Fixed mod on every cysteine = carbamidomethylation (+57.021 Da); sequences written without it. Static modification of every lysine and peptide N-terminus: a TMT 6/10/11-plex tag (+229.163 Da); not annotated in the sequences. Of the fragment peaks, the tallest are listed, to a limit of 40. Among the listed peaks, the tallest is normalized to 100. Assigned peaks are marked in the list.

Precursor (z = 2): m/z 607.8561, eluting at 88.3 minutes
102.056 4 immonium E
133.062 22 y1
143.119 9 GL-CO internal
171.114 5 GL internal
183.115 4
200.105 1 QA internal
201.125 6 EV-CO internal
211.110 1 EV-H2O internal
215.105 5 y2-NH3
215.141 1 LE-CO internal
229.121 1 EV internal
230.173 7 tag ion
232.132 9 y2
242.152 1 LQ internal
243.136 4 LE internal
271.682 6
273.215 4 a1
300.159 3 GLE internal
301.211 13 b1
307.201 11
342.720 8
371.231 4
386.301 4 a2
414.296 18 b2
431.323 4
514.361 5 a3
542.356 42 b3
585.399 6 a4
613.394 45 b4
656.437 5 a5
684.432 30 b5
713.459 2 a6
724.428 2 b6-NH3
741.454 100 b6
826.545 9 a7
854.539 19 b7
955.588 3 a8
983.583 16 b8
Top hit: ALQAAGLEVN
Confidence: 0.99
Molecular formula: C50[13C]4H92N13[15N]O17; Theoretical neutral mass: 1213.6869 Da; Mass error: +8.8 ppm; Matched intensity: 92%; Bond coverage: 9 of 9; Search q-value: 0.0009; Precursor neutral mass: 1213.698 Da; Order not shown by the fragments: none

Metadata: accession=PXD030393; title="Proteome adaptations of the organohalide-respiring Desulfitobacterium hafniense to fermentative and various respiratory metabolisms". The sample was sourced from Desulfitobacterium hafniense DCB-2. Cell pellets sonicated, SDS-solubilised, FASP digestion with Lys-C/trypsin, TMT10plex labelling, pooled, OFF-Gel fractionation into 12 fractions; nano RP C18 LC on Orbitrap Fusion Lumos, top-speed DDA with HCD. Conditions of this sample: strain: DCB-2; material: cells; extract: OFF-Gel peptide fraction; fraction: 01. Digestion of the proteins employed trypsin. How were the spectra acquired? On Orbitrap Fusion Lumos, using HCD.